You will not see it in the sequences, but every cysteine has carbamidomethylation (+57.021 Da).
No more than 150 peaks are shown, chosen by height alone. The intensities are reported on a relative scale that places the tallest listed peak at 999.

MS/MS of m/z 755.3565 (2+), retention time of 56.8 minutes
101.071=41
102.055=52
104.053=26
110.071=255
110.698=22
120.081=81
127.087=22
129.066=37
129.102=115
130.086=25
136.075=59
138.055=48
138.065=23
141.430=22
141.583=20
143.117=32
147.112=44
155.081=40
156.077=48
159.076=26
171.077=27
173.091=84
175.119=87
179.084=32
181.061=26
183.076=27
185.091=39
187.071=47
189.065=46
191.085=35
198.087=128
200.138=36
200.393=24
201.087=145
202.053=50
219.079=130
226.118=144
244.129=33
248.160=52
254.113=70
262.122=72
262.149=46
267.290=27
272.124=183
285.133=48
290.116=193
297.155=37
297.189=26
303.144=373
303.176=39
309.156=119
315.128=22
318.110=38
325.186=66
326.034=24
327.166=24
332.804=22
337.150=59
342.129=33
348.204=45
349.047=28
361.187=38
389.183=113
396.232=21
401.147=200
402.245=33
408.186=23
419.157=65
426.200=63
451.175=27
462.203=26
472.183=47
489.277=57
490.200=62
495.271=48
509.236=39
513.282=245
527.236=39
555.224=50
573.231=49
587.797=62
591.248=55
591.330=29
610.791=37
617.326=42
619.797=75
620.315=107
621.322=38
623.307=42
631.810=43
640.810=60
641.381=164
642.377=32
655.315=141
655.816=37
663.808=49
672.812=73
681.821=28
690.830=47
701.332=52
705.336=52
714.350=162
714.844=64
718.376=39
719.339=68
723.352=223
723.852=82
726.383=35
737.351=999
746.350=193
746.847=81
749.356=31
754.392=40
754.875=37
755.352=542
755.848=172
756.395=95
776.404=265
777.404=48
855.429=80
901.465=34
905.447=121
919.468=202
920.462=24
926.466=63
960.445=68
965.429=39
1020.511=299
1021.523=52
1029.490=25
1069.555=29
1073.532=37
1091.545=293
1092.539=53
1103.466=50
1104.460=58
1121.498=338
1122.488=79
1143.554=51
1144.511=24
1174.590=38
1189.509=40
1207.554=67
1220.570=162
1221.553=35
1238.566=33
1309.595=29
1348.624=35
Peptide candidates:
  EAAM[Oxidation]ATYDKPIHF, 99%
Theoretical neutral mass: 1508.6970 Da
Explained intensity: 50%
From protein: Dihydrolipoyl dehydrogenase (AXG93_2015s1160, A0A176W2X0)
Organism: Marchantia polymorpha
Precursor neutral mass: 1508.698 Da
Assigned peaks: 102.06 -> a1 | 104.05 -> immonium M | 110.07 -> immonium H | 120.08 -> immonium F | 136.08 -> immonium Y | 173.09 -> a2 | 183.08 -> b2-H2O | 191.09 -> int AM[Oxidation]-CO | 201.09 -> b2 | 219.08 -> int AM[Oxidation] | 244.13 -> a3 | 254.11 -> b3-H2O | 272.12 -> b3 | 285.13 -> y2-H2O | 290.12 -> int AAM[Oxidation] | 303.14 -> y2 | 348.20 -> int PIH | 401.15 -> b4-H2O | 419.16 -> b4 | 426.20 -> b5-CH4SO | 462.20 -> a5 | 472.18 -> b5-H2O | 490.20 -> b5 | 495.27 -> y4-H2O | 513.28 -> y4 | 573.23 -> b6-H2O | 587.80 -> y10-CH4SO²⁺ | 591.25 -> b6 | 610.79 -> y10-H2O²⁺ | 619.80 -> y10²⁺ | 641.38 -> y5 | 655.32 -> y11²⁺ | 655.82 -> y11²⁺ 13C | 663.81 -> b12-H2O²⁺ | 672.81 -> b12²⁺ | 681.82 -> y12-H2O²⁺ | 690.83 -> y12²⁺ | 723.35 -> precursor-CH4SO²⁺ | 723.85 -> precursor-CH4SO²⁺ 13C | 746.35 -> precursor-H2O²⁺ | 746.85 -> precursor-H2O²⁺ 13C | 755.35 -> precursor²⁺ | 755.85 -> precursor²⁺ 13C | 901.47 -> y7-H2O | 919.47 -> y7 | 1020.51 -> y8 | 1021.52 -> y8 13C | 1073.53 -> y9-H2O | 1091.55 -> y9 | 1092.54 -> y9 13C | 1174.59 -> y10-CH4SO | 1207.55 -> b11 | 1220.57 -> y10-H2O | 1221.55 -> y10-NH3 | 1238.57 -> y10

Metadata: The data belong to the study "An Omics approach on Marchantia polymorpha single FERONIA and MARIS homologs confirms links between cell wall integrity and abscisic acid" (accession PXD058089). Origin (species): Marchantia polymorpha. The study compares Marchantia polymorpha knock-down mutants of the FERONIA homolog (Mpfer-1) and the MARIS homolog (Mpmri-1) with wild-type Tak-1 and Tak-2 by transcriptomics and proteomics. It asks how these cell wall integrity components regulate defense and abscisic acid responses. The proteins had been digested by trypsin. Spectra were acquired by HCD fragmentation; the instrument was Q Exactive Plus.